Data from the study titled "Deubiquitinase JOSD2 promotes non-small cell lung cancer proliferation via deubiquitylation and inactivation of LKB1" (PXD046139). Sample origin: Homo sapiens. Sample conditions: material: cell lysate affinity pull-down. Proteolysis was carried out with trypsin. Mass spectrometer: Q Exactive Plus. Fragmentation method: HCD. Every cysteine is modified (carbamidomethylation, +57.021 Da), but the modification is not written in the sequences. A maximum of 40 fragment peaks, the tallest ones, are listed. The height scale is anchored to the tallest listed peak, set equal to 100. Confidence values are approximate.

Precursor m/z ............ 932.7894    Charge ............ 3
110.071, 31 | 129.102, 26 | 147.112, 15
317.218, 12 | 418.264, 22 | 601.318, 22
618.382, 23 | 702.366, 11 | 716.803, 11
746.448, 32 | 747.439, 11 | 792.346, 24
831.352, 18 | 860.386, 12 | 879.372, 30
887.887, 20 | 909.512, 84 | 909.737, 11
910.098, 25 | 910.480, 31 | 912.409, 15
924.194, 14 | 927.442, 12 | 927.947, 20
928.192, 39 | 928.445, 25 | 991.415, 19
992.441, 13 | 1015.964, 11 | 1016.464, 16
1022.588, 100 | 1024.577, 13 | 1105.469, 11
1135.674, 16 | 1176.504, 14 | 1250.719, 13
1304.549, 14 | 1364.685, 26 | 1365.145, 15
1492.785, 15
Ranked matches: {"[+43.0058]-LKEEDMAMNAQQDNILYQTVTGLK": "uncertain"}
Observed mass: 2795.346 Da
Matched peaks: a1+ 129.102, y1+ 147.112, y3+ 317.218, y4+ 418.264, y6+ 618.382, b12++ 716.803, y7+ 746.448, b14++ 831.352, b7+ 860.386, b15-NH3++ 879.372, b15++ 887.887, y8+ 909.512, b8+ 991.415, y9+ 1022.588, b9+ 1105.469, y10+ 1135.674, b10+ 1176.504, b11+ 1304.549, y13+ 1492.785